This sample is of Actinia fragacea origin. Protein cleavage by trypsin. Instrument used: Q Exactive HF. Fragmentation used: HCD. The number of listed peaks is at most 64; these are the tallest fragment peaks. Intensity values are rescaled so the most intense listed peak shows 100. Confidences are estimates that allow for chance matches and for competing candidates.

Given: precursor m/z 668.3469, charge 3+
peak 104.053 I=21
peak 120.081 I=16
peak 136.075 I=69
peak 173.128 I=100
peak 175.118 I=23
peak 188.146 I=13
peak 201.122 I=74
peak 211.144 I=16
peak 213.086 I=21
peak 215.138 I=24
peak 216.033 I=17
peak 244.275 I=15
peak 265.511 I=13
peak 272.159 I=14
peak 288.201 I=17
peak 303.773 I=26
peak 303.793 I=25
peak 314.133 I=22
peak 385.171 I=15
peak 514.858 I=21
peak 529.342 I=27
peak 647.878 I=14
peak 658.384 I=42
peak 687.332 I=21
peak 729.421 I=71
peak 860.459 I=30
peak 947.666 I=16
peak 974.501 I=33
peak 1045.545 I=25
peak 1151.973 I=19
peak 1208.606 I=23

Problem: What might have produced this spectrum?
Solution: SIAPDTPLYANMAEQIIR, 0.99

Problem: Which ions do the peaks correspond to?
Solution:
  173.13 a2+
  201.12 b2+
  729.42 y6+
  136.08 imm(Y)
  658.38 y5+
  974.50 y8+
  860.46 y7+
  529.34 y4+
  1045.55 y9+
  175.12 y1+
  1208.61 y10+
  314.13 internal PDT
  687.33 internal PDTPLY
  104.05 imm(M)
  213.09 internal PD
  288.20 y2+
  211.14 internal PL
  385.17 internal APDT
  272.16 b3+

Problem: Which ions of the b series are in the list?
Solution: b2 and b3.

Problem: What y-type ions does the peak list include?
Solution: y1, y2, y4, y5, y6, y7, y8, y9 and y10.